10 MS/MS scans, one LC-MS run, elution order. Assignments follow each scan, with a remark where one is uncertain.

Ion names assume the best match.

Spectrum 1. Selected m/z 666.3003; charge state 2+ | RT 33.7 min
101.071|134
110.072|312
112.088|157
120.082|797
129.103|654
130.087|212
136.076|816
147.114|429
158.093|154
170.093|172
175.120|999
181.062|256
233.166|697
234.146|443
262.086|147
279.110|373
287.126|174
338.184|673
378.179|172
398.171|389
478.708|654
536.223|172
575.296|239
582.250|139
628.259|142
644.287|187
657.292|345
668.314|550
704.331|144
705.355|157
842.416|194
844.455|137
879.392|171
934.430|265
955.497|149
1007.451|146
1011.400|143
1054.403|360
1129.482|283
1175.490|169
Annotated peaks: y(1) 175.12, F immonium 120.08, a(2) 233.17, b(3) 398.17, y(10)-17 1054.40, precursor-18^2+ 657.29, y(9) 934.43, y(6) 575.30, y(10)^2+ 536.22, R-17 immonium 112.09, y(1)-17 158.09, y(7) 704.33, b(5) 628.26, Q immonium 101.07
Peptide: FIDTEEGGSQAR + a sodium ion in place of a proton (+21.982 Da) (site open)
Confidence in the match: tentative
Observed mass: 1330.586 Da

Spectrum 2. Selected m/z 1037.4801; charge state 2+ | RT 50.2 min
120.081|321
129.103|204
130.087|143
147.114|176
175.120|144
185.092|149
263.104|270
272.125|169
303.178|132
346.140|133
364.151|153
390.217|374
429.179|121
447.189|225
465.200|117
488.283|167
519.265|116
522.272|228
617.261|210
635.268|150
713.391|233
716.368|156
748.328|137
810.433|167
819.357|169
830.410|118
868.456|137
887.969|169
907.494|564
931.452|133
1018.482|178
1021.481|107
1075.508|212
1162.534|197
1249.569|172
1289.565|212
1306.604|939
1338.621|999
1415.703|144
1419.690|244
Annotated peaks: y(13) 1306.60, F immonium 120.08, b(2) 263.10, y(14) 1419.69, b(4)-18 447.19, y(10) 1075.51, y(13)-17 1289.57, y(1)-18 129.10, y(11) 1162.53, y(9) 1018.48, y(1) 147.11, y(12) 1249.57, y(4) 488.28, y(6) 716.37, b(3) 364.15, b(6)-18 635.27, y(1)-17 130.09, b(3)-18 346.14, y(8) 931.45, y(7) 830.41, b(4) 465.20
Peptide: FDTTSTIGSSGSTNNNNNIK via the M+2 peak
Confidence in the match: fairly confident
Elemental formula: C83H134N26O36
Theoretical neutral mass: 2070.9454 Da
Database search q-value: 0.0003
Observed mass: 2072.946 Da (M+2 peak)

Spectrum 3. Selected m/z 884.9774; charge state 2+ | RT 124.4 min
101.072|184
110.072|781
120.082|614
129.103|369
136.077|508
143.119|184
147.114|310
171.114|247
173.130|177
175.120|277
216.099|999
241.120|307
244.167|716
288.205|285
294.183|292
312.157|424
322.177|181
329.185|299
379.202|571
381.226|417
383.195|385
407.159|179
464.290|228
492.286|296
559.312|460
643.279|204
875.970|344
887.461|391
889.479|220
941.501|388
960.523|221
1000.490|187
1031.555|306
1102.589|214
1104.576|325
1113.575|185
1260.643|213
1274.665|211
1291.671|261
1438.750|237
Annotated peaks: H immonium 110.07, y(2) 244.17, F immonium 120.08, b(4)-17 379.20, Y immonium 136.08, y(3) 381.23, y(1)-18 129.10, precursor-18^2+ 875.97, y(1) 147.11, b(5)-17 492.29, int. LG 171.11, y(10) 1260.64, y(8) 1000.49, y(9) 1113.58, int. LG-28 143.12, a(1) 101.07, b(3)-17 322.18, int. NEY 407.16
Peptide: QPLGLFINNEYVHPK
Confidence in the match: fairly confident
Elemental formula: C83H125N21O22
Theoretical neutral mass: 1767.9308 Da
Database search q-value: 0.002
Observed mass: 1767.940 Da

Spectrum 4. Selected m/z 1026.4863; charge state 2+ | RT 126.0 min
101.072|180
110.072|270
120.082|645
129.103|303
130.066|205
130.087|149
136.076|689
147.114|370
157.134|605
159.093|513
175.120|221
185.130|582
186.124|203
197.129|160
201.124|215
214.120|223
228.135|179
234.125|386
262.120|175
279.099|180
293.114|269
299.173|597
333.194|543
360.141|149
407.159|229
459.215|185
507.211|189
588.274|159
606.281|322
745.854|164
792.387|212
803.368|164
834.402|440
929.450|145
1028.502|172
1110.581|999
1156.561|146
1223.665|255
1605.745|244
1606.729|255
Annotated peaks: Y immonium 136.08, y(1) 175.12, b(4) 507.21, Q immonium 101.07, y(5)-17 588.27
Peptide: YSQQSQYNQYRSNTQR via the M+1 peak
Confidence in the match: doubtful
Observed mass: 2050.958 Da (M+1 peak)

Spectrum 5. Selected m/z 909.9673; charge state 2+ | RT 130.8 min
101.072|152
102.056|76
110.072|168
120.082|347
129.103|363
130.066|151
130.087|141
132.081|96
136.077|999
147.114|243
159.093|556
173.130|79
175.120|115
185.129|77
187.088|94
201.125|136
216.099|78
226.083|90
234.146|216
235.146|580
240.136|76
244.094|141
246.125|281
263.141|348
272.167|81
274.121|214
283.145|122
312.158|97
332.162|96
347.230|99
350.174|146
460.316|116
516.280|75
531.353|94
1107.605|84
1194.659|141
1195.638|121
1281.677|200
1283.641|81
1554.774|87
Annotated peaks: Y immonium 136.08, a(2) 235.15, W immonium 159.09, y(1)-18 129.10, b(2) 263.14, int. SW-28 246.13, y(1) 147.11, y(2) 234.15, int. SW 274.12, y(12) 1281.68, Q immonium 101.07, b(3) 350.17, y(1)-17 130.09, int. LS 201.13, y(4) 460.32, y(3) 347.23, b(3)-18 332.16, y(5) 531.35, y(10) 1107.61, int. LS-28 173.13, int. LA 185.13
Peptide: YVSWSSN[Deamidated]GQYLALLSK via the M+2 peak
Confidence in the match: leaning
Close rivals: YVSWSSNGQ[Deamidated]YLALLSK via the M+2 peak (doubtful)
Observed mass: 1817.920 Da (M+2 peak)

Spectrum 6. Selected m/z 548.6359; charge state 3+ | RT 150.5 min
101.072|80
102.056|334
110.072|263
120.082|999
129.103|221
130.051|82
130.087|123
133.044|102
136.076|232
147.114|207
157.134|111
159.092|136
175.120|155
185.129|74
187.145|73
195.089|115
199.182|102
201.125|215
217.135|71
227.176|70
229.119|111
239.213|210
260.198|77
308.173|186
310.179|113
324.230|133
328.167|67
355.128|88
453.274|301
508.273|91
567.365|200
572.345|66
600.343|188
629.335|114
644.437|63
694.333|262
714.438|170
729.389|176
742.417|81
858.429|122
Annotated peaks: a(1) 102.06, Y immonium 136.08, y(1)-18 129.10, y(1) 147.11, y(1)-17 130.09, y(5) 629.34, y(2) 310.18, b(3)-18 355.13, y(6) 742.42, Q immonium 101.07
Peptide: EDQVITTLIGYVYK via the M+2 peak
Confidence in the match: leaning
Observed mass: 1642.886 Da (M+2 peak)

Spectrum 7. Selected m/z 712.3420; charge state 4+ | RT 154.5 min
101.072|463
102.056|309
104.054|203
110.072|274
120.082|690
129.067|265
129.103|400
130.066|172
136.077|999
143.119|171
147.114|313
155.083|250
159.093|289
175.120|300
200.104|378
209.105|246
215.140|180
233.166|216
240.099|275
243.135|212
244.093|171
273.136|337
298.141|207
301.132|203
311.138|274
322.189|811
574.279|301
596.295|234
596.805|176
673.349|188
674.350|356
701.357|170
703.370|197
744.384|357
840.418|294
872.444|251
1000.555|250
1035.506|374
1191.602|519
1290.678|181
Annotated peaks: Y immonium 136.08, y(2) 322.19, F immonium 120.08, y(10) 1191.60, Q immonium 101.07, int. QA 200.10, y(8) 1035.51, y(6) 744.38, y(5) 13C 674.35, a(2) 273.14, E immonium 102.06, y(4) 574.28, y(1) 175.12, W immonium 159.09, H immonium 110.07, y(7) 872.44, int. LE 243.14, b(2) 301.13, y(5) 673.35, y(11) 1290.68, int. LE-28 215.14, int. DQ 244.09, y(12)-17^2+ 701.36
Peptide: NWGNDVDQGLEQAQVGVYQAVHDFR via the M+1 peak
Confidence in the match: fairly confident
Elemental formula: C124H181N37O41
Theoretical neutral mass: 2844.3216 Da
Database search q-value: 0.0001
Observed mass: 2845.339 Da (M+1 peak)

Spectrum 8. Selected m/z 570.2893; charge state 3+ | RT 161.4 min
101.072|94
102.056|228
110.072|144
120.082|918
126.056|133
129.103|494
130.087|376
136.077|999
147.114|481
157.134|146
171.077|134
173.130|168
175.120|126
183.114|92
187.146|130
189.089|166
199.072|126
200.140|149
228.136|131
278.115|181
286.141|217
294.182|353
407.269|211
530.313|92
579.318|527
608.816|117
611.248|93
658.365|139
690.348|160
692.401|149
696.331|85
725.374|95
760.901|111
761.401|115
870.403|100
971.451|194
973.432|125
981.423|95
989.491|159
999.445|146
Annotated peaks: no assignments
Peptide: not identified
Observed mass: 1707.846 Da

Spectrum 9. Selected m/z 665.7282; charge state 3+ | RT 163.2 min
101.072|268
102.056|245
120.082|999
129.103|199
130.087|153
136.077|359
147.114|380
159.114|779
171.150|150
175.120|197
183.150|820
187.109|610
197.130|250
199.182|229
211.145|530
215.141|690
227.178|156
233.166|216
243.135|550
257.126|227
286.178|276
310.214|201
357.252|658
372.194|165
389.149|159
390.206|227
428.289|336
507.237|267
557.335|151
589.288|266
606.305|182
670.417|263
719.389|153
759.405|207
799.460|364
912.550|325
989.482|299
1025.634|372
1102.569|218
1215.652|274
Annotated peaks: F immonium 120.08, int. PI-28 183.15, a(2) 215.14, y(3) 357.25, b(2) 243.14, int. PI 211.15, y(1) 147.11, y(9) 1025.63, y(7) 799.46, y(4) 428.29, y(8) 912.55, Q immonium 101.07, y(6) 670.42, a(1) 102.06, int. IL-28 199.18, b(3) 390.21, int. QQ 257.13, b(6) 759.41, y(1)-18 129.10, b(3)-18 372.19, int. IL 227.18, y(1)-17 130.09, y(5) 557.34
Peptide: EIFIQQPILLELEAPIK via the M+1 peak
Confidence in the match: confident
Elemental formula: C95H156N20O26
Theoretical neutral mass: 1993.1500 Da
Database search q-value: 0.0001
Observed mass: 1994.163 Da (M+1 peak)

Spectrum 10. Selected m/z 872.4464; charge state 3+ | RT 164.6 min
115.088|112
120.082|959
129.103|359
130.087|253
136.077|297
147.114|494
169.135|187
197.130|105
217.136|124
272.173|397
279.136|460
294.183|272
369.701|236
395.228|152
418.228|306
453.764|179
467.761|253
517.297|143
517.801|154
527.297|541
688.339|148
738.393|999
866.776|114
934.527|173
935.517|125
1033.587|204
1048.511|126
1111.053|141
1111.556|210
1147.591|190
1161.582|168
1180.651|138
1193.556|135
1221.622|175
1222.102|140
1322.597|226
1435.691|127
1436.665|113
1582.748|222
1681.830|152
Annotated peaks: b(7) 738.39, F immonium 120.08, b(5) 527.30, y(1) 147.11, y(1)-18 129.10, b(8)^2+ 418.23, Y immonium 136.08, y(2) 294.18, b(9)^2+ 467.76, y(1)-17 130.09, b(7)^2+ 369.70, y(11) 1322.60, y(13) 1582.75, b(20)^2+ 13C 1111.56, b(10) 1033.59, int. PV-28 169.14, b(9) 934.53, b(21)^2+ 1161.58, b(10)^2+ 13C 517.80, y(14) 1681.83, y(3) 395.23, b(10)^2+ 517.30, b(20)^2+ 1111.05, b(11) 1180.65, y(10) 1193.56, y(12) 1435.69, precursor-17^3+ 866.78, a(2) 115.09, int. PV 197.13
Peptide: AAIRDPNPVVFLENEIAYGETFK, carrying a sodium ion in place of a proton (+21.982 Da) at an undetermined site
Confidence in the match: fairly confident
Observed mass: 2614.317 Da

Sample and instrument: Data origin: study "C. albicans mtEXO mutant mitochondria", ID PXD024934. Sampled organism(s): Candida albicans. Sample conditions: material: isolated mitochondria; extract: FASP trypsin digest. Digest: trypsin. Setup: LTQ Orbitrap Elite, HCD.